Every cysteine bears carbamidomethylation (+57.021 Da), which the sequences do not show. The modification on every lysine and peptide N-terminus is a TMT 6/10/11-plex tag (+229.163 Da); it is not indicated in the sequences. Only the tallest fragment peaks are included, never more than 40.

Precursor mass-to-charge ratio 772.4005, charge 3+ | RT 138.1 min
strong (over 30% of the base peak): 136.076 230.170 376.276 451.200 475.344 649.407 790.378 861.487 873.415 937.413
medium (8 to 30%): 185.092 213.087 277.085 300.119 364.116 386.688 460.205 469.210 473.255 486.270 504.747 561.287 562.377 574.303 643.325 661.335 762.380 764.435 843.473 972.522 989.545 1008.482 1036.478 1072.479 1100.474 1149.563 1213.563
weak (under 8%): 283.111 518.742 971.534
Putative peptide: GGETSEM(+15.99)YLIQPDSSVK (prob. 0.99)
Elemental formula: C94[13C]8H165N21[15N]2O35S; Calculated monoisotopic mass: 2314.1768 Da; Precursor mass error: +1.2 ppm; Backbone bonds with an ion: 14 of 16; Taxon: Homo sapiens; Precursor neutral mass: 2314.180 Da; Order not fixed by the main ion series: G1-E3
Assignments: 136.076 imm. Y | 185.092 internal PD-CO | 213.087 internal PD | 230.170 intact tag | 277.085 internal EM(+15.99) | 300.119 internal PDS | 364.116 internal SEM(+15.99) | 376.276 y1 | 473.255 b3 | 475.344 y2 | 486.270 y7-H2O 2+ | 562.377 y3 | 574.303 b4 | 643.325 b5-H2O | 649.407 y4 | 661.335 b5 | 762.380 a6 | 764.435 y5 | 790.378 b6 | 843.473 y6-H2O | 861.487 y6 | 873.415 b7-CH4SO | 937.413 b7 | 971.534 y7-H2O | 972.522 y7-NH3 | 989.545 y7 | 1036.478 b8-CH4SO | 1072.479 a8 | 1100.474 b8 | 1149.563 b9-CH4SO | 1213.563 b9

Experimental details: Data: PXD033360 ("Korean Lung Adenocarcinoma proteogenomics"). The analysed material came from Homo sapiens. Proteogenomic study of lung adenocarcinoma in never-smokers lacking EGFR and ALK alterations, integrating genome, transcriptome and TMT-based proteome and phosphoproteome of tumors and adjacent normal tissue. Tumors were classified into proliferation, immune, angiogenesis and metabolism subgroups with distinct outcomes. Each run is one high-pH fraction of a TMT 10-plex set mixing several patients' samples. Sample details: material: lung tissue; clinical group: never-smoker lung adenocarcinoma without EGFR or ALK alteration; extract: tryptic peptides, high-pH reversed-phase fraction, global proteome; fraction: 5. Proteins were subjected to digestion with trypsin. Instrument used: Q Exactive. Fragmentation used: HCD.